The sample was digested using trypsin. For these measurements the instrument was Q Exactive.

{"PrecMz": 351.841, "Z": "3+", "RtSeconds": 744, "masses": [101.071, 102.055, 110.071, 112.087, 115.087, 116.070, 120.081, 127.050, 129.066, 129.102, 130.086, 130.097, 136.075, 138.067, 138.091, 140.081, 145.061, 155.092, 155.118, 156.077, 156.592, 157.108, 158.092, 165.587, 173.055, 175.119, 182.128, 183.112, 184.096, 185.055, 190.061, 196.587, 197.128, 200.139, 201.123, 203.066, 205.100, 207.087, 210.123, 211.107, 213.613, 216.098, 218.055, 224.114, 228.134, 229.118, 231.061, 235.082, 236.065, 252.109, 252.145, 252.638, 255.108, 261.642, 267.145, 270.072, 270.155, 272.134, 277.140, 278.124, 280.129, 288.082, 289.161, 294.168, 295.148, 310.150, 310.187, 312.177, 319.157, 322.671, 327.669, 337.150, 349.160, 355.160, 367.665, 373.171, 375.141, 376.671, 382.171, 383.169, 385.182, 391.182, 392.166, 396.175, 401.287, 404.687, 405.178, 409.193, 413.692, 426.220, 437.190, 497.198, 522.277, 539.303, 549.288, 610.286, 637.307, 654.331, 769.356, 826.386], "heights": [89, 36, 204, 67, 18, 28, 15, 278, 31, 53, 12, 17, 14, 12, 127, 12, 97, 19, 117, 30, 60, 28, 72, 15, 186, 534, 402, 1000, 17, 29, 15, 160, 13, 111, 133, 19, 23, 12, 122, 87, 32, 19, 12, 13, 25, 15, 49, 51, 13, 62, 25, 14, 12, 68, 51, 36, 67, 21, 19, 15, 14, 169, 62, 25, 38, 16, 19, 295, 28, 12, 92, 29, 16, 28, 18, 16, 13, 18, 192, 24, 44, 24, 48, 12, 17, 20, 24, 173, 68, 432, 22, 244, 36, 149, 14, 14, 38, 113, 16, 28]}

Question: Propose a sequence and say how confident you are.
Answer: {"QVGDDLNHR": "almost certain, 99%"}

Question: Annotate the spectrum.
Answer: 175.119 -> y1 | 312.177 -> y2 | 156.592 -> y2^2 | 426.220 -> y3 | 213.613 -> y3^2 | 539.303 -> y4 | 270.155 -> y4^2 | 654.331 -> y5 | 327.669 -> y5^2 | 769.356 -> y6 | 385.182 -> y6^2 | 826.386 -> y7 | 413.692 -> y7^2 | 228.134 -> b2 | 157.108 -> y1-18 | 158.092 -> y1-17 | 294.168 -> y2-18 | 295.148 -> y2-17 | 409.193 -> y3-17 | 205.100 -> y3-17^2 | 522.277 -> y4-17 | 261.642 -> y4-17^2 | 637.307 -> y5-17 | 319.157 -> y5-17^2 | 376.671 -> y6-17^2 | 404.687 -> y7-18^2 | 405.178 -> y7-17^2 | 210.123 -> b2-18 | 211.107 -> b2-17 | 267.145 -> b3-18 | 382.171 -> b4-18 | 497.198 -> b5-18 | 610.286 -> b6-18 | 101.071 -> a1 | 200.139 -> a2 | 145.061 -> internal GD-28 | 173.055 -> internal GD | 201.123 -> internal DL-28 | 203.066 -> internal DD-28 | 224.114 -> internal NH-28 | 229.118 -> internal DL | 231.061 -> internal DD | 252.109 -> internal NH | 288.082 -> internal GDD | 110.071 -> immonium H | 112.087 -> immonium R-17

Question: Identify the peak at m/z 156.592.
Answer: m/z 156.592: y2^2, the last 2 residues (HR), charge 2+.

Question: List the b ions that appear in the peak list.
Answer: b2.

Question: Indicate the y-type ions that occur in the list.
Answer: y1, y2, y3, y4, y5, y6 and y7.

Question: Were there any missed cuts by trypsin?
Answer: No missed cleavages.